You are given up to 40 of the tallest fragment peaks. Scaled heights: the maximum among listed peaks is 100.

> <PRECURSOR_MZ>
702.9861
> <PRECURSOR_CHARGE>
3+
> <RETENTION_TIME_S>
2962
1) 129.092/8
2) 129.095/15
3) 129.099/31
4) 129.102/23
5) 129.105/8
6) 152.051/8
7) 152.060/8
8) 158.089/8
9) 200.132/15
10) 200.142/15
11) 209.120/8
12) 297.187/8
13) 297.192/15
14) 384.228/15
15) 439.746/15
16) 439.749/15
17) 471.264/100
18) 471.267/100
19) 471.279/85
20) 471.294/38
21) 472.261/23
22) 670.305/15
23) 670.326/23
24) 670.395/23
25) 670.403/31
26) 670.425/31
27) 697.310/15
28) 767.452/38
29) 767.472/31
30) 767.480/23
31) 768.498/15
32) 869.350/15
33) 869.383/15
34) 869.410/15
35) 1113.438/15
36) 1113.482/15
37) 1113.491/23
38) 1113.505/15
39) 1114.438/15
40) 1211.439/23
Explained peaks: 471.27 = y5 | 670.40 = y7 | 767.45 = y8 | 384.23 = y8++ | 1211.44 = b9 | 158.09 = y1-NH3 | 439.75 = y9-H2O++ | 869.38 = b7-H3PO4 | 1113.44 = b9-H3PO4 | 670.33 = precursor-H3PO4+++ | 697.31 = precursor-NH3+++ | 297.19 = internal-PAK
First choice: NWRDS[Phospho]LDEDEPAKPAAGR
How sure: 0.90
Other candidates: none close
Modified residues: phosphorylation on S5; Elemental formula: C85H132N27O34P; Theoretical neutral mass: 2105.9168 Da; Error: +9.3 ppm; Intensity explained: 33%; Bonds covered: 4 of 17; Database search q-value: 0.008; Observed mass: 2105.936 Da; Peptide ends: one end was not made by the enzyme; Order taken from the database: N1-D9, A12-K13, P14-R18

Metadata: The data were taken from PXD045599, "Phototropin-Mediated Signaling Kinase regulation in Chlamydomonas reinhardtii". The biological material was derived from Chlamydomonas reinhardtii. Digest: trypsin. The mass spectrometer was TripleTOF 5600.